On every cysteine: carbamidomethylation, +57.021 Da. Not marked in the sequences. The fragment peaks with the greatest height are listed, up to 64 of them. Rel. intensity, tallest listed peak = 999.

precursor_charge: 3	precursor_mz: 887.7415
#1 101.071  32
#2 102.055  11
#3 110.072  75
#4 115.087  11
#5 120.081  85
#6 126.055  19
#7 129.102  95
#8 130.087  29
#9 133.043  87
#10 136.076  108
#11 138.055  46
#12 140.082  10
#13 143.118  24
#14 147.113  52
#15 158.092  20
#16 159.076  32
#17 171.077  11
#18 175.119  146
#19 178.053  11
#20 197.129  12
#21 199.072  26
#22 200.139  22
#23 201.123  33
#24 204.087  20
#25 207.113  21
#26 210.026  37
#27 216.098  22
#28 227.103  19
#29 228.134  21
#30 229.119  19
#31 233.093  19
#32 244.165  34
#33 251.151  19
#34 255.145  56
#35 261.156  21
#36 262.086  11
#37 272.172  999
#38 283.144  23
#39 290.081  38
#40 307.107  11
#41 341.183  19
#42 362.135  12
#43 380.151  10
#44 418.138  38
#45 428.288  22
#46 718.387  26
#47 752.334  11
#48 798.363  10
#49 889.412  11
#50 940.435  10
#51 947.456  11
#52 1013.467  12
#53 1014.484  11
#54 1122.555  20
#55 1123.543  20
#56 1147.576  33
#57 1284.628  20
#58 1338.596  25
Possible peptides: {"TGICEQSLYGHMHSINDAIFDPR": 0.90}
Elemental formula: C114H173N33O37S2
Theoretical neutral mass: 2660.2112 Da
Intensity explained: 73%
Protein match: Sperm-associated antigen 16 protein (SPAG16, Q8N0X2)
Measured neutral mass: 2660.203 Da
Fragment assignments:
#1 101.071  32 [imm Q]
#2 102.055  11 [imm E]
#3 110.072  75 [imm H]
#4 115.087  11 [?]
#5 120.081  85 [imm F]
#6 126.055  19 [?]
#7 129.102  95 [?]
#8 130.087  29 [?]
#9 133.043  87 [imm C(cam)]
#10 136.076  108 [imm Y]
#11 138.055  46 [?]
#12 140.082  10 [?]
#13 143.118  24 [?]
#14 147.113  52 [?]
#15 158.092  20 [y1-NH3]
#16 159.076  32 [b2]
#17 171.077  11 [?]
#18 175.119  146 [y1]
#19 178.053  11 [?]
#20 197.129  12 [?]
#21 199.072  26 [?]
#22 200.139  22 [int IN-CO]
#23 201.123  33 [int SL]
#24 204.087  20 [?]
#25 207.113  21 [?]
#26 210.026  37 [?]
#27 216.098  22 [int QS]
#28 227.103  19 [?]
#29 228.134  21 [int IN]
#30 229.119  19 [?]
#31 233.093  19 [?]
#32 244.165  34 [a3]
#33 251.151  19 [?]
#34 255.145  56 [y2-NH3]
#35 261.156  21 [?]
#36 262.086  11 [int CE-CO]
#37 272.172  999 [y2]
#38 283.144  23 [?]
#39 290.081  38 [int CE]
#40 307.107  11 [?]
#41 341.183  19 [?]
#42 362.135  12 [?]
#43 380.151  10 [?]
#44 418.138  38 [int CEQ]
#45 428.288  22 [?]
#46 718.387  26 [y6]
#47 752.334  11 [?]
#48 798.363  10 [?]
#49 889.412  11 [b8]
#50 940.435  10 [?]
#51 947.456  11 [y8]
#52 1013.467  12 [?]
#53 1014.484  11 [?]
#54 1122.555  20 [?]
#55 1123.543  20 [?]
#56 1147.576  33 [y10]
#57 1284.628  20 [y11]
#58 1338.596  25 [?]

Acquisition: In terms of species, the sample is from Homo sapiens. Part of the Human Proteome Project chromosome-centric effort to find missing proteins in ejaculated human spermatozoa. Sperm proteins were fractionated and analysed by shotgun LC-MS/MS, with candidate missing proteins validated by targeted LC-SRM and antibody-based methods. Proteolysis: trypsin. Which fragmentation method? HCD.